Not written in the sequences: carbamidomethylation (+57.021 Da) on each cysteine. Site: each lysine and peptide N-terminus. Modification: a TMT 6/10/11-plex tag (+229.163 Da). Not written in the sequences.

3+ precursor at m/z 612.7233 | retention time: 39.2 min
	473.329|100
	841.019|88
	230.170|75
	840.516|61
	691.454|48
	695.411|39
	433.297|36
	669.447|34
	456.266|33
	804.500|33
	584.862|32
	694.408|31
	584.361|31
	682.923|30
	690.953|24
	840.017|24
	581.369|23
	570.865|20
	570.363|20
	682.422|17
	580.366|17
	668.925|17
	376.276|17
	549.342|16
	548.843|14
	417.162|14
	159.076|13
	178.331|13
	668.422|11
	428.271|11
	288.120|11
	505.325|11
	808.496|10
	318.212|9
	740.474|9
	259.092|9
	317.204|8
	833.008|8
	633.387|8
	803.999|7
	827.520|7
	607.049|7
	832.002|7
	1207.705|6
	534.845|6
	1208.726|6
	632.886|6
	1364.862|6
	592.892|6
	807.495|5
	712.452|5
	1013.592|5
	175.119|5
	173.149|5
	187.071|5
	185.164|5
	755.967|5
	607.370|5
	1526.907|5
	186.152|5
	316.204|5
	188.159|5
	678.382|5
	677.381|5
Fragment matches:
376.276: y1 +K
473.329: y2 +P
669.447: y4 +PV
827.520: y6 +SA
592.892: y7++ +K
690.953: y9++ +PV
456.266: b2 +PE
505.325: b5++ +PVK
548.843: b6++ +S
584.361: b7++ +A
632.886: b8++ +P
682.422: b9++ +V
428.271: a2
607.049: prec-NH3+++
712.452: int. PVKSA
230.170: whole tag
549.342: b6++ isotope
584.862: b7++ isotope
633.387: b8++ isotope
Sequence: PEPVKSAPVPK (almost certain, 99%)
Modified residues: only the fixed ones
Molecular formula: C77[13C]12H149N16[15N]3O21
Monoisotopic mass: 1835.1489 Da
Matched intensity: 39%
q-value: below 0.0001
Protein match: Histone H2B type 1-M (H2BC14, Q99879)
Position in protein: 2-12
Species: Homo sapiens
Measured neutral mass: 1835.148 Da
Stretches of unproven order: P1-E2, P3-V4

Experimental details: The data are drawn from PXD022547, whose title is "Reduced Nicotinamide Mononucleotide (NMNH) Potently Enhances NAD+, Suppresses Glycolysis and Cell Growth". The specimen is from Homo sapiens. Proteins were cut into peptides with trypsin. Fragmentation by HCD; spectra measured on Orbitrap Fusion Lumos.